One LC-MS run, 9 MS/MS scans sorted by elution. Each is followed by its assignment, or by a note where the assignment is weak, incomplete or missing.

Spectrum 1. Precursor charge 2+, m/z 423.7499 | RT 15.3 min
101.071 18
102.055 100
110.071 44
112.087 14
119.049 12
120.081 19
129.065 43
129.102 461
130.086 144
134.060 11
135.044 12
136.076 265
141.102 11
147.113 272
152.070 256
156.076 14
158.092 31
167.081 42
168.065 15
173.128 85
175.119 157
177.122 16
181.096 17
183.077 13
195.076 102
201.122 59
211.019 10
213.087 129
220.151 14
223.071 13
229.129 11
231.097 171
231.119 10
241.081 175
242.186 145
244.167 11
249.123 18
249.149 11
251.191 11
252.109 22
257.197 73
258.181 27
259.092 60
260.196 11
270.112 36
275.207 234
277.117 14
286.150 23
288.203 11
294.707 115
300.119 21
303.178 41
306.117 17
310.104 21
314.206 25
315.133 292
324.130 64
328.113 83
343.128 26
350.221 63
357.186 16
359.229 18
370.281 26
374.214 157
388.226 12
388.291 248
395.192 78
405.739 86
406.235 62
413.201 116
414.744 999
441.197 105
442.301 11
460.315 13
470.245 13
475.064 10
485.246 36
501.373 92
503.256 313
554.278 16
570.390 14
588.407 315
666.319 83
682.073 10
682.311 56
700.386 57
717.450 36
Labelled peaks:
147.113	y1 +K
275.207	y2 +K
388.291	y3 +L
501.373	y4 +L
251.191	y4++
588.407	y5 +S
294.707	y5++
717.450	y6 +E
359.229	y6++
259.092	b2 +EE
700.386	b6
129.102	y1-H2O
130.086	y1-NH3
257.197	y2-H2O
258.181	y2-NH3
370.281	y3-H2O
350.221	y6-H2O++
241.081	b2-H2O
328.113	b3-H2O
441.197	b4-H2O
554.278	b5-H2O
102.055	a1
231.097	a2
414.744	prec-H2O++
173.128	SL-CO internal
201.122	SL internal
242.186	LK internal
314.206	SLL internal
442.301	SLLK internal
Peptide call: EESLLKK
Probability: 0.99
Elemental formula: C37H67N9O13 | Mass error: -0.7 ppm | Backbone bonds with an ion: 6 of 6 | Taxon: Marchantia polymorpha | Stretches of unproven order: none

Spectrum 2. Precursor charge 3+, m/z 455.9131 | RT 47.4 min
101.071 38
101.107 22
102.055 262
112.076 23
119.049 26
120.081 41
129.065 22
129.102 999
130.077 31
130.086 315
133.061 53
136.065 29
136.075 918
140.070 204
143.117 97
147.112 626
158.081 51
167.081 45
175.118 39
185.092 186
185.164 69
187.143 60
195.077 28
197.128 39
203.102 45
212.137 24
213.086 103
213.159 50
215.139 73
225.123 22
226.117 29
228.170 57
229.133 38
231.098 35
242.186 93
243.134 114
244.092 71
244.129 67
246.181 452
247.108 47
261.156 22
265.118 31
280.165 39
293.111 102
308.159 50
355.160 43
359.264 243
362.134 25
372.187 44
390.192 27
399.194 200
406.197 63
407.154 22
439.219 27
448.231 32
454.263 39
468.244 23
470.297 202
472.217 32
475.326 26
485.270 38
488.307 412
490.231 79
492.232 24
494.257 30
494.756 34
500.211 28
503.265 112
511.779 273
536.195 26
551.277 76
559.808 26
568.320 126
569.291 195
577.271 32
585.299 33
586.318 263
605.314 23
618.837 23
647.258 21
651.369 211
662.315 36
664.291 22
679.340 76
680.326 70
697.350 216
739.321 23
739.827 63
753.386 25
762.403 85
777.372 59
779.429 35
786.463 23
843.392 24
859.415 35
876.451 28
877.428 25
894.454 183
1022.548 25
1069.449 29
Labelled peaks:
147.112	y1 +K
246.181	y2 +V
359.264	y3 +I
488.307	y4 +E
651.369	y5 +Y
779.429	y6 +Q
894.454	y7 +D
1022.548	y8 +K
511.779	y8++
568.320	y9++ +L
618.837	y10++ +T
231.098	b2 +ET
129.102	y1-H2O
130.086	y1-NH3
228.170	y2-H2O
470.297	y4-H2O
762.403	y6-NH3
876.451	y7-H2O
877.428	y7-NH3
439.219	y7-NH3++
503.265	y8-NH3++
559.808	y9-NH3++
213.086	b2-H2O
454.263	b4-H2O
569.291	b5-H2O
697.350	b6-H2O
102.055	a1
203.102	a2
185.164	IV-CO internal
187.143	TL-CO internal
197.128	TL-H2O internal
213.159	IV internal
215.139	TL internal
225.123	EI-H2O internal
242.186	LK internal
243.134	EI internal
244.092	DQ internal
244.129	KD internal
265.118	YE-CO internal
293.111	YE internal
372.187	KDQ internal
406.197	YEI internal
407.154	DQY internal
485.270	LKDQ internal
536.195	DQYE internal
101.071	imm(Q)
101.107	imm(K)
136.075	imm(Y)
Peptide call: ETLKDQYEIVK
Probability: 0.99
Elemental formula: C61H100N14O21 | Mass error: -0.9 ppm | Backbone bonds with an ion: 10 of 10 | Taxon: Marchantia polymorpha | Stretches of unproven order: none

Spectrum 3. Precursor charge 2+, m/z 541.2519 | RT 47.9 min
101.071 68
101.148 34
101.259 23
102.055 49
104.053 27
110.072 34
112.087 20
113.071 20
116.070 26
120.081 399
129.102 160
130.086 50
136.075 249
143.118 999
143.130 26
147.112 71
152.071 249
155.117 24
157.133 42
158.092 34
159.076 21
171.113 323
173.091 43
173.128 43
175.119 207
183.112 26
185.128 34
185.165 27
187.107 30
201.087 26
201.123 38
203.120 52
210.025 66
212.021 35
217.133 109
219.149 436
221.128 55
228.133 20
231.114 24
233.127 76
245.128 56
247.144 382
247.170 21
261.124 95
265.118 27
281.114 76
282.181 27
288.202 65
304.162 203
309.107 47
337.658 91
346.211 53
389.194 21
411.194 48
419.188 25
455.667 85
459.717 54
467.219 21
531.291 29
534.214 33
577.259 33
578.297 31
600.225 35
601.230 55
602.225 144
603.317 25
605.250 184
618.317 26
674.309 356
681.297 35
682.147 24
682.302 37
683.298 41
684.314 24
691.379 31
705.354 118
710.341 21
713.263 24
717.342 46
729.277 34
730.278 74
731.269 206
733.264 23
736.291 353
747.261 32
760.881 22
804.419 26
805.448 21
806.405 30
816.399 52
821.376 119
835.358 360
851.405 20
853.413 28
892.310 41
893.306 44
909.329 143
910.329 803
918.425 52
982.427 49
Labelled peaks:
175.119	y1 +R
304.162	y2 +E
419.188	y3 +D
534.214	y4 +D
605.250	y5 +A
736.291	y6 +M
835.358	y7 +V
982.427	y8 +F
247.144	b2 +VF
346.211	b3 +V
158.092	y1-NH3
219.149	a2
102.055	imm(E)
104.053	imm(M)
112.087	imm(R-NH3)
120.081	imm(F)
Peptide call: VFVMADDER
Probability: 0.99
Elemental formula: C46H72N12O16S | Mass error: -1.6 ppm | Backbone bonds with an ion: 8 of 8 | Taxon: Marchantia polymorpha | Stretches of unproven order: none

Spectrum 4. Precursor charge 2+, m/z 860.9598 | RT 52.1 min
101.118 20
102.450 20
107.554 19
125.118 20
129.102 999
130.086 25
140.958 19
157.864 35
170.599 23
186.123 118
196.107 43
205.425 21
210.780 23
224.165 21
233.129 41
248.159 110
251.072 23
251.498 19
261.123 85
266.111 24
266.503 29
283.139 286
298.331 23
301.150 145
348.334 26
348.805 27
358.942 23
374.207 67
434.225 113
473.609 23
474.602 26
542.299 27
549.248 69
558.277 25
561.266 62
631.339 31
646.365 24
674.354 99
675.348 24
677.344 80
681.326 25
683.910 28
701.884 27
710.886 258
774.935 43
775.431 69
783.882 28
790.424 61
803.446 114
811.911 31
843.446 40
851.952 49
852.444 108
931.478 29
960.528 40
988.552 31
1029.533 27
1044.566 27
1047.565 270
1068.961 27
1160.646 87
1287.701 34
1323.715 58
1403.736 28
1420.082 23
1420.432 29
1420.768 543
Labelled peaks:
248.159	y2 +TK
434.225	y4 +GE
549.248	y5 +D
677.344	y6 +K
790.424	y7 +I
960.528	y9 +VA
1047.565	y10 +S
1160.646	y11 +I
1323.715	y12 +Y
1420.768	y13 +P
710.886	y13++
774.935	y14++ +K
803.446	y15++ +G
301.150	b3 +DGK
561.266	b5 +PY
674.354	b6 +I
931.478	b9 +SVA
1044.566	b10 +I
1287.701	b12 +KD
129.102	y1-H2O
130.086	y1-NH3
843.446	y8-H2O
1403.736	y13-NH3
701.884	y13-H2O++
283.139	b3-H2O
851.952	prec-H2O++
852.444	prec-NH3++
186.123	GK internal
233.129	PY-CO internal
261.123	PY internal
374.207	PYI internal
631.339	PYISVA internal
775.431	y14++ 13C
Peptide call: DGKPYISVAIKDGETK
Probability: 0.99
Elemental formula: C76H125N19O26 | Mass error: +0.4 ppm | Backbone bonds with an ion: 12 of 15 | Taxon: Marchantia polymorpha | Stretches of unproven order: V8-A9, G13-E14, T15-K16

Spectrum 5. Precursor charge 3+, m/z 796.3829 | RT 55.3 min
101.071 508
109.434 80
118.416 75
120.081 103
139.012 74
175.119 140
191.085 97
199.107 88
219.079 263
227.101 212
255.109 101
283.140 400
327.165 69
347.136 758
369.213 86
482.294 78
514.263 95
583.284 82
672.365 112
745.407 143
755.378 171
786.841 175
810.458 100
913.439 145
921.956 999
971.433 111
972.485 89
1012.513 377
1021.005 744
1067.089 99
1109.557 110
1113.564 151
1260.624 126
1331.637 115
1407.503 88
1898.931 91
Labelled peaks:
175.119	y1 +R
755.378	y6
1012.513	y9 +GTV
1113.564	y10 +T
1260.624	y11 +F
921.956	y17++
972.485	y18++ +T
1021.005	y19++ +P
219.079	b2 +M(+15.99)A
347.136	b3 +Q
913.439	y17-NH3++
283.140	b3-CH4SO
191.085	a2
199.107	PT internal
327.165	QPT internal
583.284	PGQTQA internal
101.071	imm(Q)
120.081	imm(F)
Peptide call: M(+15.99)AQPTPGQTQAFTGTVTEHNVR
Probability: 0.90
Elemental formula: C100H159N31O35S | Mass error: -2.8 ppm | Backbone bonds with an ion: 9 of 21 | Stretches of unproven order: M1-A2, P6-A11, G14-V16, T17-V21

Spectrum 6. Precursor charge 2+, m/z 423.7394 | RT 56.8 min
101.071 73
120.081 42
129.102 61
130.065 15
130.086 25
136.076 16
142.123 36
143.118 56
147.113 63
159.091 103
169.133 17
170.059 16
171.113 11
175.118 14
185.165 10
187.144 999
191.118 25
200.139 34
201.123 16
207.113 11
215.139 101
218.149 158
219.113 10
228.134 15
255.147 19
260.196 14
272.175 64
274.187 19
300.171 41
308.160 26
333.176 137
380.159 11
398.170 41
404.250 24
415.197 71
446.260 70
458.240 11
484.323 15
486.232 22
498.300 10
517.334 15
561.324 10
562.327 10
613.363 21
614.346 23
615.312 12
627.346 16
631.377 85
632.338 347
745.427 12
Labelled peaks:
147.113	y1 +K
218.149	y2 +A
333.176	y3 +D
446.260	y4 +L
632.338	y5 +W
745.427	y6 +I
215.139	b2 +TI
129.102	y1-H2O
130.086	y1-NH3
200.139	y2-H2O
201.123	y2-NH3
615.312	y5-NH3
308.160	y5-NH3++
187.144	a2
272.175	IW-CO internal
300.171	IW internal
415.197	WLD internal
486.232	WLDA internal
159.091	imm(W)
Peptide call: TIWLDAK
Probability: 0.99
Elemental formula: C40H63N9O11 | Mass error: -0.5 ppm | Backbone bonds with an ion: 6 of 6 | Taxon: Marchantia polymorpha | Stretches of unproven order: none

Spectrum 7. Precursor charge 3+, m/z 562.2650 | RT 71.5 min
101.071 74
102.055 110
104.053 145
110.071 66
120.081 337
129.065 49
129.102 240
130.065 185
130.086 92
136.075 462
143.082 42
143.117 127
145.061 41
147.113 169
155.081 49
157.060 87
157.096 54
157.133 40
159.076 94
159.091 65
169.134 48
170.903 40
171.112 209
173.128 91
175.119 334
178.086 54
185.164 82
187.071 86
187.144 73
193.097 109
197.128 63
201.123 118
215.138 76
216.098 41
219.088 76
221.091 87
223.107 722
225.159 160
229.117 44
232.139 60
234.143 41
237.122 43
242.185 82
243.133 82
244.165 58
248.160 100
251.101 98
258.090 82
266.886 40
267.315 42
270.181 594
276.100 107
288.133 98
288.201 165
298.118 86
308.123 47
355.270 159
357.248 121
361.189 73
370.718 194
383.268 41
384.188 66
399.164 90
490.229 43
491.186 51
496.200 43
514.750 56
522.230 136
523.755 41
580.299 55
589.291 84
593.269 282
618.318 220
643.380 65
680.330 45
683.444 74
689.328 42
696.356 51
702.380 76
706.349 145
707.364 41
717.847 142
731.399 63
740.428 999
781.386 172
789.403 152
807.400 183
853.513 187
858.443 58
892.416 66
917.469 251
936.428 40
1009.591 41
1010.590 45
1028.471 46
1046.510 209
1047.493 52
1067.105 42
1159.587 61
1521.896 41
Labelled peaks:
175.119	y1 +R
731.399	y6
917.469	y8 +GE
1046.510	y9 +E
523.755	y9++
1159.587	y10 +I
580.299	y10++
689.328	y12++ +SM
717.847	y13++ +G
251.101	b2 +SY
308.123	b3 +G
514.750	y9-H2O++
680.330	y12-H2O++
223.107	a2
258.090	GSM-H2O internal
276.100	GSM internal
102.055	imm(E)
104.053	imm(M)
136.075	imm(Y)
Peptide call: SYGSMIEGEADELKR
Probability: 0.99
Elemental formula: C70H113N19O27S | Mass error: -2.5 ppm | Backbone bonds with an ion: 7 of 14 | Taxon: Marchantia polymorpha | Stretches of unproven order: S1-Y2, S4-M5, G8-E9, A10-K14

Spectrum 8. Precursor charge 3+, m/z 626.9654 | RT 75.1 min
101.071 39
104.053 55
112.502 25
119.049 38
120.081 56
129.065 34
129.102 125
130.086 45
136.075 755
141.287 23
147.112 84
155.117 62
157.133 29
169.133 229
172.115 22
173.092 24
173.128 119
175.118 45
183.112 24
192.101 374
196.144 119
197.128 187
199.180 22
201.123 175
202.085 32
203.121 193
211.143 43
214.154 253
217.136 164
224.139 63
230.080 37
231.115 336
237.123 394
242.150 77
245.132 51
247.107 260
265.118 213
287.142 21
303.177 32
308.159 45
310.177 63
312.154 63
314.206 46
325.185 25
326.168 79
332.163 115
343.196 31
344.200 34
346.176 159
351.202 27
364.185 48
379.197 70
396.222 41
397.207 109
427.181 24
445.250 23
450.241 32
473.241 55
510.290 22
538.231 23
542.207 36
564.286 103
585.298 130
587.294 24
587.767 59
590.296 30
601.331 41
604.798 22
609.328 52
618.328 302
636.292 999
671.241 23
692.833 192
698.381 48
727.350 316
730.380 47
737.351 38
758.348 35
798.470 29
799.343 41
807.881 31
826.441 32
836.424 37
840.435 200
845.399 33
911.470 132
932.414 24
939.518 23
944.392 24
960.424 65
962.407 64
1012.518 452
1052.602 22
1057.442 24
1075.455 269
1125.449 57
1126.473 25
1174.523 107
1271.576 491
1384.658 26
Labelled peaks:
147.112	y1 +K
310.177	y2 +Y
473.241	y3 +Y
237.123	y3++
601.331	y4 +K
730.380	y5 +E
845.399	y6 +D
960.424	y7 +D
1075.455	y8 +D
538.231	y8++
1174.523	y9 +V
587.767	y9++
1271.576	y10 +P
636.292	y10++
1384.658	y11 +L
692.833	y11++
758.348	y12++ +M
807.881	y13++ +V
265.118	b2 +YT
364.185	b3 +V
129.102	y1-H2O
130.086	y1-NH3
1057.442	y8-H2O
247.107	b2-H2O
346.176	b3-H2O
590.296	b5-H2O
169.133	PV-CO internal
173.128	TV-CO internal
183.112	TV-H2O internal
197.128	PV internal
201.123	TV internal
203.121	VM-CO internal
211.143	LP internal
217.136	ML-CO internal
231.115	VM internal
245.132	ML internal
312.154	PVD internal
332.163	TVM internal
344.200	VML internal
427.181	PVDD internal
445.250	TVML internal
542.207	PVDDD internal
104.053	imm(M)
136.075	imm(Y)
Peptide call: YTVMLPVDDDEKYYK
Probability: 0.99
Elemental formula: C86H127N17O28S | Mass error: -0.7 ppm | Backbone bonds with an ion: 13 of 14 | Taxon: Marchantia polymorpha | Stretches of unproven order: Y1-T2

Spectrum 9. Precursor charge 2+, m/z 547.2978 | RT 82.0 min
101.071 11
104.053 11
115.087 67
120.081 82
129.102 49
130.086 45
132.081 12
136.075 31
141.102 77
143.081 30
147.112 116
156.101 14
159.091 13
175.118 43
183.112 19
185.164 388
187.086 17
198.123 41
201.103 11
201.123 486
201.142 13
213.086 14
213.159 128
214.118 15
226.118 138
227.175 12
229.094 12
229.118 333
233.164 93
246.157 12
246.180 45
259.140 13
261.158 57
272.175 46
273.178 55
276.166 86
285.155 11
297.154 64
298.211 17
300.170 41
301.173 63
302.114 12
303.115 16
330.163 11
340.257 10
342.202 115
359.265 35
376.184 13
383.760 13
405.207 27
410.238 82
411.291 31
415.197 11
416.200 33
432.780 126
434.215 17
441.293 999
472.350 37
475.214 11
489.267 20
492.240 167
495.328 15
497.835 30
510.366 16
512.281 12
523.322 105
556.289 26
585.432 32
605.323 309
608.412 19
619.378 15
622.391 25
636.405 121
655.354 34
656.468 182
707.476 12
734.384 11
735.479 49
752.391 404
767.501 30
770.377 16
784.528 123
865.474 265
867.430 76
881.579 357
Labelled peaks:
175.118	y1 +R
276.166	y2 +T
405.207	y3 +E
492.240	y4 +S
605.323	y5 +I
752.391	y6 +F
865.474	y7 +L
229.118	b2 +DI
342.202	b3 +L
489.267	b4 +F
259.140	y2-NH3
475.214	y4-NH3
734.384	y6-H2O
201.123	a2
330.163	ISE internal
120.081	imm(F)
Peptide call: DILFISETR
Probability: 0.50
Alternatives: DILFLSETR (0.50)
The sequence fits with Ile and with Leu.

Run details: Species of origin: Marchantia polymorpha. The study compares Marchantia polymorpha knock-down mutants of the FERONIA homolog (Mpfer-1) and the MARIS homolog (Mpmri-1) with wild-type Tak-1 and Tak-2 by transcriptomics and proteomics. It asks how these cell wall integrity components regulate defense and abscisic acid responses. Sample conditions: run type: fraction series; material: thallus with rhizoids; pooled conditions: Tak-1, Tak-2, Mpfer-1, Mpmri-1; extract: strong cation exchange fractionation; fraction: SCX fraction 7. Enzymatic digestion was performed using trypsin. Acquisition: HCD on Q Exactive Plus.